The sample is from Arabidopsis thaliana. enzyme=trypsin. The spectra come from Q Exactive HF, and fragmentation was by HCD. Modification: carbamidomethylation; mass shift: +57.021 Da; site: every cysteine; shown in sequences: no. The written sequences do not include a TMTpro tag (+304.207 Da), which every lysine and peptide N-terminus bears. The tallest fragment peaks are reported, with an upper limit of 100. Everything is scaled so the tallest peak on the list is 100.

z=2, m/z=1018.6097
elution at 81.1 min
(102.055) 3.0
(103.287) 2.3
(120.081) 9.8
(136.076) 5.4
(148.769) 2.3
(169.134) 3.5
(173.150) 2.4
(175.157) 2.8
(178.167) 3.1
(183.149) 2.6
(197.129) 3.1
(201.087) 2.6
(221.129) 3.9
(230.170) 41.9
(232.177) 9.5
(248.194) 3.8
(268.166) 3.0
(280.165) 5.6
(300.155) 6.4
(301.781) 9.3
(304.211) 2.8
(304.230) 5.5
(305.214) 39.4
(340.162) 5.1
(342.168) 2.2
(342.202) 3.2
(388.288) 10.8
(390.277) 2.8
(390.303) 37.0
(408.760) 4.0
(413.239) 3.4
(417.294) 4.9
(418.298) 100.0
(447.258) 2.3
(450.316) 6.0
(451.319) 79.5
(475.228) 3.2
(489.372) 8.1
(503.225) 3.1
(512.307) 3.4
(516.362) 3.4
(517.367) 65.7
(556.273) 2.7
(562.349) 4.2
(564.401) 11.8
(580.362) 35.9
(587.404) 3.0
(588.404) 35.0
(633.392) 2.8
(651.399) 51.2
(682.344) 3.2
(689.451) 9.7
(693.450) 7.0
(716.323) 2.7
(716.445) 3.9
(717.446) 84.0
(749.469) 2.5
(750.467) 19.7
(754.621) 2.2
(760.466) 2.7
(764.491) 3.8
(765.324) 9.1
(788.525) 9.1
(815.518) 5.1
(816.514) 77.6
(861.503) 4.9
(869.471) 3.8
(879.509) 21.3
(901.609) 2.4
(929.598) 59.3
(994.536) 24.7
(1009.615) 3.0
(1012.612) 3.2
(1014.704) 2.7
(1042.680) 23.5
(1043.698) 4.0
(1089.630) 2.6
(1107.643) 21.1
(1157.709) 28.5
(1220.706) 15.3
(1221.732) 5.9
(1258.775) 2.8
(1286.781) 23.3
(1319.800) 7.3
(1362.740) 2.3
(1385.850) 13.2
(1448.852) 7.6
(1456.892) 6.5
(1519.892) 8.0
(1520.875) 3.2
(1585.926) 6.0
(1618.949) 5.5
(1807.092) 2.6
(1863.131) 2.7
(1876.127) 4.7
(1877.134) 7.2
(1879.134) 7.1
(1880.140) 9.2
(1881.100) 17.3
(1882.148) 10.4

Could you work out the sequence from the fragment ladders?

The precursor has m/z 1018.6097 and charge 2+, which gives a neutral mass of 2035.205 Da.

Reading the y ions from the C-terminus, with water plus a proton (19.018) as the start:
y1 451.319: +432.301 = K(+304.21)
y2 580.362: +129.043 = E
y3 651.399: +71.037 = A
y4 750.467: +99.068 = V
y5 879.509: +129.042 = E
y6 994.536: +115.027 = D
y8 1220.706: +226.170 = perhaps L/I + L/I
Beyond the last y ion, up to the whole peptide (MH+): 815.51 = a gap that this step does not resolve

b ladder from the N-terminus, baseline proton = 1.007:
b1 418.298: +417.291 = L/I with the terminal +304.21
b2 517.367: +99.069 = V
b3 588.404: +71.037 = A
b4 717.446: +129.042 = E
b5 816.514: +99.068 = V
b6 929.598: +113.084 = L/I
b7 1042.680: +113.082 = L/I
b8 1157.709: +115.029 = D

For the matched peptide, LVAEVLLDEVAEK, the calculated mass is 2035.206 Da. The masses do not tell L from I, so that choice is not read from the ladders.

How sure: 99%
Peak labels:
102.055	Imm-E
201.087	int AE
300.155	int VAE
305.214	tag ion
342.202	int EVL
390.303	a1
413.239	int AEVL
418.298	b1
451.319	y1
489.372	a2
517.367	b2
562.349	y2-H2O
580.362	y2
588.404	b3
633.392	y3-H2O
651.399	y3
689.451	a4
717.446	b4
750.467	y4
788.525	a5
816.514	b5
861.503	y5-H2O
879.509	y5
901.609	a6
929.598	b6
994.536	y6
1042.680	b7
1157.709	b8
1220.706	y8